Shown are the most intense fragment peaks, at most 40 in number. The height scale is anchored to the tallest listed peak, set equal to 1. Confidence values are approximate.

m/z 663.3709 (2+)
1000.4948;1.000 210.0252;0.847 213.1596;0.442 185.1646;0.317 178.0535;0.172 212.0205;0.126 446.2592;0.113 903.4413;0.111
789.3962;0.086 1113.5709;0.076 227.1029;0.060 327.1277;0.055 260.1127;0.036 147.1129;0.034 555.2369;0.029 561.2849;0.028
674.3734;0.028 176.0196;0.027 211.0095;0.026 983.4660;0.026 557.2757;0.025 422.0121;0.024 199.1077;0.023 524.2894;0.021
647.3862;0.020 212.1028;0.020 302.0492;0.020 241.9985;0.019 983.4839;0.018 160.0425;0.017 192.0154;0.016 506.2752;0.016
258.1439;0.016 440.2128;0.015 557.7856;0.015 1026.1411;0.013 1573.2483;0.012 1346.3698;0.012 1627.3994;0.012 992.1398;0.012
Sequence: VLLPNDIDGLEK (confidence 99%)
Intensity explained: 60%
Backbone bonds with an ion: 8 of 11
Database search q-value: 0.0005
Source protein: Serpin B13 (SERPINB13, Q9UIV8)
Protein's organism: Homo sapiens
Measured neutral mass: 1324.727 Da
Order not shown by the fragments: V1-L2, G9-E11
Peaks accounted for: 147.11: y1+ | 185.16: a2+ | 212.10: internal-PN | 213.16: b2+ | 258.14: y2-H2O+ | 327.13: internal-PND | 440.21: internal-LPND | 446.26: y4+ | 555.24: internal-PNDID | 561.28: y5+ | 674.37: y6+ | 789.40: y7+ | 903.44: y8+ | 983.47: y9-NH3+ | 1000.49: y9+ | 1113.57: y10+

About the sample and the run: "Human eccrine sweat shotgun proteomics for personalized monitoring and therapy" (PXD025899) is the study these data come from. This sample is of Homo sapiens origin. The sample: material: eccrine sweat; clinical group: healthy. The digest was prepared with trypsin. Mass spectrometer: Q Exactive Plus. Multiply charged fragments may be listed at their singly charged m/z, since the data were charge-deconvoluted.